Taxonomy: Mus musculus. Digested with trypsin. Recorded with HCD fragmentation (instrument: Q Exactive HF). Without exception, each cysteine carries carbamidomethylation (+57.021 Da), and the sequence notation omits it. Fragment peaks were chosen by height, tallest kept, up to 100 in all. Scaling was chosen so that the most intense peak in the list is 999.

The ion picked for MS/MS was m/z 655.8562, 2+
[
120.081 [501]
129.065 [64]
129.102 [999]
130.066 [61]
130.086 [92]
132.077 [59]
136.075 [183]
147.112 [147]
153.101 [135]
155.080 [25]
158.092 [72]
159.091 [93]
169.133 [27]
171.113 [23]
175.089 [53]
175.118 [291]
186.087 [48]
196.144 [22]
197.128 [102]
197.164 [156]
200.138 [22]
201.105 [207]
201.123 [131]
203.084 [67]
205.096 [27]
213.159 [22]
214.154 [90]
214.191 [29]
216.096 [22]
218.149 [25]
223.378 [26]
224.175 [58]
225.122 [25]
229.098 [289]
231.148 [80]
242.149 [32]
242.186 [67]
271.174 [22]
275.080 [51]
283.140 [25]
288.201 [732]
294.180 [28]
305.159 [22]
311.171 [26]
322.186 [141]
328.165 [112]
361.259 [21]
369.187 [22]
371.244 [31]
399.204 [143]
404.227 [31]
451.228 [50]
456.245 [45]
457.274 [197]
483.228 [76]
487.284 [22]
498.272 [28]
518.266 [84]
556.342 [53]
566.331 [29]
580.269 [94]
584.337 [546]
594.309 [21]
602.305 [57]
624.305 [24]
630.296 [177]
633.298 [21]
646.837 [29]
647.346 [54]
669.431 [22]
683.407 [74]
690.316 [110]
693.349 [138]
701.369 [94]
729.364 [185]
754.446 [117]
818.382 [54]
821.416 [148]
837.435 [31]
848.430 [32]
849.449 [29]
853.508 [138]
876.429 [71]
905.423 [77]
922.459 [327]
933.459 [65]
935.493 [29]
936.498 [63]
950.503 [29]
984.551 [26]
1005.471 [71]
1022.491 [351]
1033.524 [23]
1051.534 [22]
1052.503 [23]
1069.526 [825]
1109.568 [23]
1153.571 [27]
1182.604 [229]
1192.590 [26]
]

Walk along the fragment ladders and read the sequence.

Charge 2+ and m/z 655.8562 put the neutral mass of the precursor at 1309.698 Da.

y ladder as read from the C-terminus, with water plus a proton (19.018) as the base:
y1 175.118: +156.100 = R
y2 322.186: +147.068 = F
y3 451.228: +129.042 = E
y4 580.269: +129.041 = E
y5 693.349: +113.080 = L/I
y6 821.416: +128.067 = Q
y7 922.459: +101.043 = T
y8 1069.526: +147.067 = F
y9 1182.604: +113.078 = L/I
The whole peptide (MH+) lies 128.10 above the last y ion, matching K

Sequence matched: KIFTQLEEFR (theoretical mass 1309.703 Da). The masses do not tell L from I, so that choice is not read from the ladders.

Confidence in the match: 99%
Assignments: 1069.53 = y8 | 120.08 = imm. F | 922.46 = y7 | 175.12 = y1 | 1182.60 = y9 | 821.42 = y6 | 322.19 = y2 | 693.35 = y5 | 580.27 = y4 | 158.09 = y1-NH3 | 242.19 = b2 | 224.18 = b2-H2O | 647.35 = precursor-NH3(2+) | 451.23 = y3 | 371.24 = b3-H2O | 214.19 = a2 | 1052.50 = y8-NH3 | 305.16 = y2-NH3 | 361.26 = a3